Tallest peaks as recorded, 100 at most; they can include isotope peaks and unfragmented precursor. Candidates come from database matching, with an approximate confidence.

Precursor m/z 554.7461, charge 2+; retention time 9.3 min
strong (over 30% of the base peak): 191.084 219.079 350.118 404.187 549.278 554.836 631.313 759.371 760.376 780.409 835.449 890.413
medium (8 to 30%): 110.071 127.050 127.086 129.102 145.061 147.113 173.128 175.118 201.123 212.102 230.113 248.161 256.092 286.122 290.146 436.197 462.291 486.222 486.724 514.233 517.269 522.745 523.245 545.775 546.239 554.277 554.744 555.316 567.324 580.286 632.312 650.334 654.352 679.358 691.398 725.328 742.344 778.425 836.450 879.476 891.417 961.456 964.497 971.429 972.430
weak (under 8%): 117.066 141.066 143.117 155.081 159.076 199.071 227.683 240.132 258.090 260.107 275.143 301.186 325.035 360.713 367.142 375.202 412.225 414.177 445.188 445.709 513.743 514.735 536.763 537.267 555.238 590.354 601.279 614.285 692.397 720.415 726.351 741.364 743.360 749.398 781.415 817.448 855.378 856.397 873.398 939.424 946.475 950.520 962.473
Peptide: M(ox)AMQNLNDR, almost certain
Mods: oxidation on M1
Theoretical neutral mass: 1107.4801 Da
Share of listed intensity explained: 46%
Taxon: Homo sapiens
Neutral mass: 1107.478 Da
What each peak is: [(155.08, "b2-CH4SO"), (175.12, "y1"), (191.08, "a2"), (219.08, "b2"), (260.11, "internal MQ"), (286.12, "b3-CH4SO"), (290.15, "y2"), (350.12, "b3"), (404.19, "y3"), (414.18, "b4-CH4SO"), (445.71, "y7 2+"), (517.27, "y4"), (522.75, "precursor-CH4SO 2+"), (523.25, "precursor-CH4SO 2+ 13C"), (554.74, "precursor 2+"), (614.29, "y5-NH3"), (631.31, "y5"), (632.31, "y5 13C"), (741.36, "y6-H2O"), (742.34, "y6-NH3"), (759.37, "y6"), (760.38, "y6 13C"), (890.41, "y7"), (891.42, "y7 13C"), (961.46, "y8")]

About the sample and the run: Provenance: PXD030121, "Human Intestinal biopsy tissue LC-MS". Source organism: Homo sapiens. Sample conditions: material: colon biopsy tissue; clinical group: severe ulcerative colitis; treatment: none (no infliximab history). The proteins had been digested by trypsin. Instrument: Orbitrap Exploris 480 (fragmentation by HCD).